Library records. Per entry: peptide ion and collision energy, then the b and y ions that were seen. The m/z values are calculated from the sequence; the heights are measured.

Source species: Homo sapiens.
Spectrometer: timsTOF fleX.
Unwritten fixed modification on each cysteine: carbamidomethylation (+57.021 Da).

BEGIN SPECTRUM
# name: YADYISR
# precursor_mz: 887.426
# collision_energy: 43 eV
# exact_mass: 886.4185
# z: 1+
350.135 97 (b3+)
513.198 49 (b4+)
538.298 62 (y4+)
626.282 100 (b5+)
653.325 49 (y5+)
END SPECTRUM

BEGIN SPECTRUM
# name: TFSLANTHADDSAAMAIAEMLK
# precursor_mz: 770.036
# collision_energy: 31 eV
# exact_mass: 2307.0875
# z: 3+
249.123 52 (b2+)
336.155 40 (b3+)
449.239 65 (b4+)
453.743 67 (y8++)
520.277 37 (b5+)
520.280 43 (y4+)
587.262 51 (b11++)
591.317 52 (y5+)
630.778 72 (b12++)
634.320 31 (b6+)
666.297 44 (b13++)
701.815 69 (b14++)
704.401 50 (y6+)
775.438 29 (y7+)
802.854 53 (b16++)
859.396 47 (b17++)
894.915 67 (b18++)
894.916 49 (y17++)
906.479 100 (y8+)
930.435 37 (y18++)
977.516 49 (y9+)
1030.493 60 (y20++)
1048.553 33 (y10+)
1104.027 32 (y21++)
1135.585 23 (y11+)
1365.639 28 (y13+)
1402.623 46 (b14+)
END SPECTRUM

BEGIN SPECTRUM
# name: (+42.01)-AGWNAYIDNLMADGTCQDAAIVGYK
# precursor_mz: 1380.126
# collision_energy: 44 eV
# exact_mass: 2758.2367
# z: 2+
367.198 47 (y3+)
466.266 26 (y4+)
471.199 62 (b4+)
542.236 27 (b5+)
579.350 46 (y5+)
650.387 38 (y6+)
705.299 100 (b6+)
818.383 62 (b7+)
836.451 25 (y8+)
964.510 33 (y9+)
1124.541 12 (y10+)
1160.537 21 (b10+)
1282.610 29 (y12+)
1362.615 29 (b12+)
1397.637 57 (y13+)
1599.714 44 (y15+)
END SPECTRUM

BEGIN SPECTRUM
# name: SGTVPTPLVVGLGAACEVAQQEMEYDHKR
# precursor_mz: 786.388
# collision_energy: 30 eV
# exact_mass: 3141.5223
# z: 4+
246.108 55 (b3+)
345.177 48 (b4+)
555.300 53 (y4+)
718.363 43 (y5+)
753.414 55 (b8+)
831.881 68 (y13++)
852.483 45 (b9+)
911.896 95 (y14++)
947.415 24 (y15++)
951.551 51 (b10+)
982.933 35 (y16++)
1008.572 27 (b11+)
1011.444 53 (y17++)
1096.497 100 (y19++)
1146.031 66 (y20++)
1235.547 57 (y9+)
1249.715 45 (b14+)
END SPECTRUM

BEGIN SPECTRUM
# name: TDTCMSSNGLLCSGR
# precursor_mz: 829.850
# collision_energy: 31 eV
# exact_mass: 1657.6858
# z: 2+
318.130 47 (b3+)
319.172 35 (y3+)
479.203 69 (y4+)
592.287 71 (y5+)
609.201 52 (b5+)
696.233 53 (b6+)
705.371 70 (y6+)
762.393 62 (y7+)
783.265 68 (b7+)
876.436 100 (y8+)
897.308 71 (b8+)
954.329 32 (b9+)
963.468 74 (y9+)
1050.500 51 (y10+)
1067.413 58 (b10+)
1180.497 53 (b11+)
1181.540 30 (y11+)
END SPECTRUM

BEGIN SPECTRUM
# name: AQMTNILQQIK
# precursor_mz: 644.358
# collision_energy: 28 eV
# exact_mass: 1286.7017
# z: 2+
260.197 75 (y2+)
331.143 84 (b3+)
516.314 54 (y4+)
546.234 44 (b5+)
629.398 78 (y5+)
772.402 25 (b7+)
856.525 90 (y7+)
900.461 39 (b8+)
957.573 100 (y8+)
1088.613 86 (y9+)
END SPECTRUM

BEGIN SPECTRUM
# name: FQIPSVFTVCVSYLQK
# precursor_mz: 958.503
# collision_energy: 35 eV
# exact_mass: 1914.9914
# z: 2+
276.134 100 (b2+)
389.218 71 (b3+)
551.319 19 (y4+)
672.372 61 (b6+)
737.419 32 (y6+)
819.440 32 (b7+)
897.450 13 (y7+)
920.488 25 (b8+)
996.518 59 (y8+)
1019.556 38 (b9+)
1097.566 7 (y9+)
1244.634 25 (y10+)
1365.687 29 (b12+)
1527.788 27 (y13+)
1528.750 26 (b13+)
1641.834 16 (b14+)
END SPECTRUM

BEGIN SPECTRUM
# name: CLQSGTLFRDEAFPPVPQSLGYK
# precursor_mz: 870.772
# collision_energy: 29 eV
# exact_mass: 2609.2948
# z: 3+
396.716 39 (y7++)
402.181 58 (b3+)
489.213 44 (b4+)
543.303 100 (y10++)
647.282 30 (b6+)
763.359 49 (b13++)
792.425 24 (y7+)
811.885 32 (b14++)
909.946 37 (b16++)
988.546 20 (y9+)
1085.599 22 (y10+)
1105.068 45 (y20++)
1378.642 32 (b12+)
1525.710 6 (b13+)
END SPECTRUM

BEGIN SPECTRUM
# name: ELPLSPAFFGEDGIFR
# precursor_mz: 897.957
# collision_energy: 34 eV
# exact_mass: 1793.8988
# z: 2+
243.134 22 (b2+)
322.187 75 (y2+)
435.271 98 (y3+)
453.271 69 (b4+)
540.303 47 (b5+)
607.320 47 (y5+)
708.393 55 (b7+)
793.384 75 (y7+)
855.461 100 (b8+)
940.452 80 (y8+)
1002.529 39 (b9+)
1087.521 45 (y9+)
1158.558 72 (y10+)
1255.611 72 (y11+)
1342.643 11 (y12+)
END SPECTRUM

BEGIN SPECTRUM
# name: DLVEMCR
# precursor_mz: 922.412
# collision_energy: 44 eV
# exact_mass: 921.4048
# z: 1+
328.187 82 (b3+)
466.190 100 (y3+)
588.270 36 (b5+)
694.301 18 (y5+)
807.385 34 (y6+)
END SPECTRUM